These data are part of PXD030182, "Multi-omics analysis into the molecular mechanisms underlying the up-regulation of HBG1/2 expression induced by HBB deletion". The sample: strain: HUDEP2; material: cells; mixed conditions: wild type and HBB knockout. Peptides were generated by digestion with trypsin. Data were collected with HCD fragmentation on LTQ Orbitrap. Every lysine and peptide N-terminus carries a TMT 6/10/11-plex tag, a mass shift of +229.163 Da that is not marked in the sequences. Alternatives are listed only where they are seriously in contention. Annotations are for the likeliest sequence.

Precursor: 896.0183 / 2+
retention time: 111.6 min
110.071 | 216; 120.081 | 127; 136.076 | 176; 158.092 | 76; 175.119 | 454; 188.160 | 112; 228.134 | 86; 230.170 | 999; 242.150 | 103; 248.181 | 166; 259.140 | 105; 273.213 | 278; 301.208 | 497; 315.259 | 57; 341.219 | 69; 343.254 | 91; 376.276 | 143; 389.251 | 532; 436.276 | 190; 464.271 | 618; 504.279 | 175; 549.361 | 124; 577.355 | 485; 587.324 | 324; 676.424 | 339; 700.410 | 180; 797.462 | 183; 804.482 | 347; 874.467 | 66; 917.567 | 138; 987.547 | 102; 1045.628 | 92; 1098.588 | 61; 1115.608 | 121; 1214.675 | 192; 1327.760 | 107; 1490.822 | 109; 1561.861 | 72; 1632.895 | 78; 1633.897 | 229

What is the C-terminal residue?
That is arginine (R).

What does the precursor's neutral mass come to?
With 1.00728 as the proton mass, (m/z − 1.00728) × 2 = 1790.022 Da.

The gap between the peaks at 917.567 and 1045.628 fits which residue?
The gap is 128.061, which matches glutamine (Q), residue mass 128.059.

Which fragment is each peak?
175.119  y1 +R
389.251  y3 +LT
504.279  y4 +D
874.467  y7 +QIE
987.547  y8 +L
1115.608  y9 +Q
1214.675  y10 +V
1327.760  y11 +I
1490.822  y12 +Y
301.208  b1 +A
464.271  b2 +Y
577.355  b3 +I
676.424  b4 +V
804.482  b5 +Q
917.567  b6 +L
1045.628  b7 +Q
158.092  y1-NH3
259.140  y2-NH3
1098.588  y9-NH3
273.213  a1
436.276  a2
549.361  a3
228.134  internal VQ
242.150  internal QL
341.219  internal IVQ
136.076  imm Y
230.170  tag ion

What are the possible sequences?
AYIVQLQIEDLTR (99%)

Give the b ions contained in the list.
b1, b2, b3, b4, b5, b6 and b7.

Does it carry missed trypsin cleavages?
No, none.

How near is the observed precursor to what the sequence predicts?
m/z (calc) = 896.0143; error = +4.4 ppm.